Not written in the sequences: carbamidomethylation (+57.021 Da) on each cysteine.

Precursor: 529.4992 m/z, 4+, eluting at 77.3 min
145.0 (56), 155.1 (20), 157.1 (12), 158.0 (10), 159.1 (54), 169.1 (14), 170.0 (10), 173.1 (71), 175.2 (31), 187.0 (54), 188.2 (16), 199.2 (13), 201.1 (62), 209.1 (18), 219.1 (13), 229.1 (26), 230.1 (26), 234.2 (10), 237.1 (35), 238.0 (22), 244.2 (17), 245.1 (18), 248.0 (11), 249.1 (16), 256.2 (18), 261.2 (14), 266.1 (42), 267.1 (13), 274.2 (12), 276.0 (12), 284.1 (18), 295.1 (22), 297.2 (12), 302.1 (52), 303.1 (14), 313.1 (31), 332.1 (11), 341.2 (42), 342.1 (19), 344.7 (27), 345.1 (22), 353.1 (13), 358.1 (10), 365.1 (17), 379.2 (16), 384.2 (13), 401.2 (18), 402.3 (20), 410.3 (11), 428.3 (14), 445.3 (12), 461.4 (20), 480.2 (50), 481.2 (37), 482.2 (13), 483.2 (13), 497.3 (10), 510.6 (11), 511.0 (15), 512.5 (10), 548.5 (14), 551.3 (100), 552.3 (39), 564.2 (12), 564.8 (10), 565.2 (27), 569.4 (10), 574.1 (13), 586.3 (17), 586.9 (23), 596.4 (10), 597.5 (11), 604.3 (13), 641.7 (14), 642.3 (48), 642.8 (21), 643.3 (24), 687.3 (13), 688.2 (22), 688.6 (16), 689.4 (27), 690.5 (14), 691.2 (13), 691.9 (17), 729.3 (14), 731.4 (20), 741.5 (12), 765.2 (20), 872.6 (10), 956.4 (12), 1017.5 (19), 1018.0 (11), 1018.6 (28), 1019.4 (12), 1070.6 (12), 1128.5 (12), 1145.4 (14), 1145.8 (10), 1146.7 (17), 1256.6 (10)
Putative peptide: GDGEDLFVHQSEIHATGFR
Estimated probability: 0.99
Mods: none | Calculated monoisotopic mass: 2113.9817 Da | Precursor mass error: -6.6 ppm | Explained intensity: 27% | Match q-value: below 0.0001 | Source protein: CSD domain-containing protein (AB1Y20_005265, A0AB34J5C2) | Protein positions: 123-141 | Protein's organism: Prymnesium parvum
Peaks accounted for: [(145.0, "a2"), (155.1, "b2-H2O"), (157.1, "y1-H2O"), (173.1, "b2"), (175.2, "y1"), (230.1, "b3"), (344.7, "y6^2"), (379.2, "y3"), (401.2, "y7^2"), (480.2, "y4"), (551.3, "y5"), (552.3, "y5 13C"), (642.3, "y11^2"), (688.2, "y6"), (1017.5, "y9")]

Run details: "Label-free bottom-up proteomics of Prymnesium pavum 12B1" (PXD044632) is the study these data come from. The material is from Prymnesium parvum. Experimental condition: strain: 12B1; material: lyophilized cell pellet; extract: tryptic peptides (urea/SDS lysate). Proteins were cut into peptides with trypsin. Instrument and fragmentation method: Orbitrap Fusion, HCD. Fragments were measured at unit resolution, so match them within 0.5 m/z.